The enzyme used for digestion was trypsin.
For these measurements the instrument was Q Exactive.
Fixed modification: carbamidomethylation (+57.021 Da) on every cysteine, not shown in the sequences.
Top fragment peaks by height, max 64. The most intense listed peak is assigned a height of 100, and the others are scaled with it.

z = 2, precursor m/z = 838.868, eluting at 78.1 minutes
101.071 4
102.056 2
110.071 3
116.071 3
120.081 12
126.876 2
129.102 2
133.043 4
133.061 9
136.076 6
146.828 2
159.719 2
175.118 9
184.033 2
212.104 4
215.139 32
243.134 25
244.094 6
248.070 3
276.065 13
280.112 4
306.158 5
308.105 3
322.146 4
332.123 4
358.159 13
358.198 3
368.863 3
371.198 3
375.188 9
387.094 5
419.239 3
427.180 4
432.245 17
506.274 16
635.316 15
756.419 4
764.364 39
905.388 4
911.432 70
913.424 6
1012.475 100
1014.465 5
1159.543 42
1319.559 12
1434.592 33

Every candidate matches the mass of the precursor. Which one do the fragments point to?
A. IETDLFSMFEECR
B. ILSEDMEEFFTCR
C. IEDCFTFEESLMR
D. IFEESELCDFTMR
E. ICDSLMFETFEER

Selected: C, IEDCFTFEESLMR.

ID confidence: confident
Fragment annotation: 102.056 imm E | 120.081 imm F | 133.043 imm C(cam) | 175.118 y1 | 215.139 a2 | 243.134 b2 | 248.070 int. DC-CO | 276.065 int. DC | 280.112 int. CF-CO | 306.158 y2 | 308.105 int. CF | 358.159 b3 | 419.239 y3 | 506.274 y4 | 635.316 y5 | 764.364 y6 | 911.432 y7 | 1012.475 y8 | 1159.543 y9 | 1319.559 y10 | 1434.592 y11